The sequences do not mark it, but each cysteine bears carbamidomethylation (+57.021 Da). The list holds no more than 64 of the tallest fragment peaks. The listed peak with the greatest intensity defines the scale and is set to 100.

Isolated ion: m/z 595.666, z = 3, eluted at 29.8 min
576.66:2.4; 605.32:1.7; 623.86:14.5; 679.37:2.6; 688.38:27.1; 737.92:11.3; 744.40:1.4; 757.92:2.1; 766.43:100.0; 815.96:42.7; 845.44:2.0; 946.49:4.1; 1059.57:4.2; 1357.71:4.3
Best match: GPVGVEGLLTTRWIMR
Reliability: highly likely, 90%
Next best: n/a
Modified residues: none; Formula: C80H133N23O21S; Theoretical neutral mass: 1783.9767 Da; Order taken from the database: G7-R12, W13-R16
Marked peaks: {"605.32": "y4", "623.86": "y10++", "688.38": "y11++", "737.92": "y12++", "766.43": "y13++", "815.96": "y14++", "576.66": "y15+++", "744.40": "y5-NH3", "845.44": "y6-NH3", "946.49": "y7-NH3", "1059.57": "y8-NH3", "679.37": "y11-H2O++", "757.92": "y13-NH3++"}

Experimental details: The origin of the sample is Arabidopsis thaliana. Recorded for this sample: material: rosette leaf, StrepTactin affinity eluate. Digestion: trypsin. Mass spectrometer: Q Exactive.